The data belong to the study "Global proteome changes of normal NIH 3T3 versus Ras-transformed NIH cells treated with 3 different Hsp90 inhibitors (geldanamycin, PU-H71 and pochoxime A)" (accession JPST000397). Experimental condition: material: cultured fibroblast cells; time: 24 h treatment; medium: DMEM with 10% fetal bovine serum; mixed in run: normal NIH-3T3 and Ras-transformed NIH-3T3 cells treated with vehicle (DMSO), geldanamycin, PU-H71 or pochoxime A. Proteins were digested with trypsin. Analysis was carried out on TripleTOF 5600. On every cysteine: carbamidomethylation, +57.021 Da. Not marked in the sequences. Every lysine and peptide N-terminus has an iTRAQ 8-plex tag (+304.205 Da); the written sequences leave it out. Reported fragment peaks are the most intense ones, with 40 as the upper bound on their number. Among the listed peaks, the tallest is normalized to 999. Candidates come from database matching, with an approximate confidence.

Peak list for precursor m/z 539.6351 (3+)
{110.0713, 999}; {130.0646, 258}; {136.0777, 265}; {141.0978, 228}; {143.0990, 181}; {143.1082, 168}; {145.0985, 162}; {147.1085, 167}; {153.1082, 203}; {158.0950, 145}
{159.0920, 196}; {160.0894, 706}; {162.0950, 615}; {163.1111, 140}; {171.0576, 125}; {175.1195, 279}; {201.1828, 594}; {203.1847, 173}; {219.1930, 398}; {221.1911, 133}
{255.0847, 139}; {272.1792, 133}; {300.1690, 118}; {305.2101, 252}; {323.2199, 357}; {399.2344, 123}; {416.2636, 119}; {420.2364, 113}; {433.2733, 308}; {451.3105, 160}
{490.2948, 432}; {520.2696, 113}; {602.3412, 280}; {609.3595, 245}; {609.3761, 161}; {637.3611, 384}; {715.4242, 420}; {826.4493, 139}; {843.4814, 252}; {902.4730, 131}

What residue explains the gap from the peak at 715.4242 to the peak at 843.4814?
For a gap of 128.0572, the match is glutamine (Q), with residue mass 128.0586.

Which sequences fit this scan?
QGFHQLWLQR, 99%

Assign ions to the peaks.
175.1195 = y1 | 416.2636 = y3 | 602.3412 = y4 | 715.4242 = y5 | 843.4814 = y6 | 433.2733 = b1 | 490.2948 = b2 | 637.3611 = b3 | 902.4730 = b5 | 158.0950 = y1-NH3 | 399.2344 = y3-NH3 | 826.4493 = y6-NH3 | 609.3595 = a3 | 300.1690 = internal LW | 110.0713 = H immonium | 159.0920 = W immonium | 305.2101 = intact tag

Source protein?
U3 small nucleolar RNA-associated protein 4 homolog (Utp4, Q8R2N2), residues 570 to 579.

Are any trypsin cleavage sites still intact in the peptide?
Zero missed sites.

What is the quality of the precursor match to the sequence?
From the calculated m/z, 539.6369, an error of -3.4 ppm follows.